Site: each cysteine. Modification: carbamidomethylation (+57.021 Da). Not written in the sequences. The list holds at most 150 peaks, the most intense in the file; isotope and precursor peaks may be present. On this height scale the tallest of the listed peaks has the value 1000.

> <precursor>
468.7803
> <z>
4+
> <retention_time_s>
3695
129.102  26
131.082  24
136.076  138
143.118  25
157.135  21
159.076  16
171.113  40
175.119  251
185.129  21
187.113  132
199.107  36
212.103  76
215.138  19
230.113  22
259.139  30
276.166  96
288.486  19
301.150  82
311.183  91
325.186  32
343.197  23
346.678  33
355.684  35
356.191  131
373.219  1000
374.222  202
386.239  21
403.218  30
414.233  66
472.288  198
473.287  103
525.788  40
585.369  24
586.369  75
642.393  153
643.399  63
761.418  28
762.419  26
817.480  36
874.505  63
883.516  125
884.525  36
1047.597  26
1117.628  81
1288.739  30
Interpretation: ASAALLDKLYALGLVPTR - 99%
Modifications: none | Precursor mass error: +2.2 ppm | Taxon: Homo sapiens | Observed mass: 1871.092 Da
Ions assigned:
175.119: y1
276.166: y2
373.219: y3
187.113: y3^2
472.288: y4
585.369: y5
642.393: y6
159.076: b2
230.113: b3
301.150: b4
414.233: b5
883.516: b9
1117.628: b11
259.139: y2-NH3
356.191: y3-NH3
212.103: b3-H2O
131.082: a2
386.239: a5
143.118: int. LG-CO
157.135: int. AL-CO
171.113: int. LG
185.129: int. AL
199.107: int. PT
343.197: int. SAAL
136.076: Y immonium
374.222: y3+i
473.287: y4+i
643.399: y6+i
884.525: b9+i

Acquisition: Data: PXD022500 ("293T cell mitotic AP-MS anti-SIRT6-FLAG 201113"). Sample species: Homo sapiens. Experimental condition: strain: HEK293T; material: cells; treatment: paclitaxel (mitotic arrest); time: mitosis; medium: DMEM with 10% fetal bovine serum; extract: anti-FLAG immunoprecipitation, in-gel digest. Digestion: trypsin. Fragment spectra were generated by HCD and measured on Q Exactive HF.